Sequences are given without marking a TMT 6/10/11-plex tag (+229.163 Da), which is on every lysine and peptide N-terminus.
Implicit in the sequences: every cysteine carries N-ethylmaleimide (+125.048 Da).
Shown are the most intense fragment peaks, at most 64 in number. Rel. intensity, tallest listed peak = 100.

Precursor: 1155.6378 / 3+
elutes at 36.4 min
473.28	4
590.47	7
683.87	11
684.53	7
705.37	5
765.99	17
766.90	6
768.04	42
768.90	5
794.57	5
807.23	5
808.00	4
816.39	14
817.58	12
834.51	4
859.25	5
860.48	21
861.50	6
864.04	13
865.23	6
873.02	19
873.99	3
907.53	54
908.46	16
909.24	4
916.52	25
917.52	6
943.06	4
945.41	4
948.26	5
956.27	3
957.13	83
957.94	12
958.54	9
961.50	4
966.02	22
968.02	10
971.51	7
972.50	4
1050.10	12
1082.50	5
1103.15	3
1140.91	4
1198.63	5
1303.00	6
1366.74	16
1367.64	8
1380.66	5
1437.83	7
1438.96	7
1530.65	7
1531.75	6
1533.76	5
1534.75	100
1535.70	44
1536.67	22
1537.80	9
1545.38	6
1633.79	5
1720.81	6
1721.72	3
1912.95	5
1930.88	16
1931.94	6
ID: TKGDTPASAAGDTLSVPAPAVQHEDTIK
Confidence: 99%
Monoisotopic mass: 3463.8767 Da
Precursor error: +4.3 ppm
Matched intensity: 77%
Bond coverage: 13 of 27
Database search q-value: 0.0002
Peak assignments:
| m/z | ion |
|---|---|
| 590.47 | y3 |
| 683.87 | y10++ |
| 705.37 | y4 |
| 765.99 | b12++ |
| 768.04 | y12++ |
| 816.39 | b13++ or y5-H2O |
| 834.51 | y5 |
| 860.48 | b4 |
| 861.50 | b4 isotope |
| 864.04 | b14-H2O++ |
| 873.02 | b14++ |
| 907.53 | y25+++ or b15-H2O++ |
| 916.52 | b15++ |
| 957.13 | b16-H2O++ |
| 961.50 | b5 |
| 966.02 | b16++ |
| 968.02 | y16++ |
| 971.51 | y6 |
| 972.50 | y6 isotope |
| 1050.10 | b18++ |
| 1082.50 | y7-NH3 |
| 1303.00 | y24++ |
| 1366.74 | y10 |
| 1367.64 | y10 isotope |
| 1437.83 | y11 |
| 1530.65 | b12 |
| 1531.75 | b12 isotope |
| 1534.75 | y12 |
| 1535.70 | y12 isotope |
| 1545.38 | b27++ |
| 1633.79 | y13 |
| 1720.81 | y14 |
| 1721.72 | y14 isotope |
| 1912.95 | b16-H2O |
| 1930.88 | b16 |
| 1931.94 | b16 isotope |

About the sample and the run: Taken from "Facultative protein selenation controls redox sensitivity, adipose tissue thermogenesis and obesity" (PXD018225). Sample source (organism): Mus musculus. The sample was digested using trypsin. The instrument was LTQ Orbitrap Velos, and the fragmentation method was CID. The fragment scans are low resolution (about ±0.5 m/z).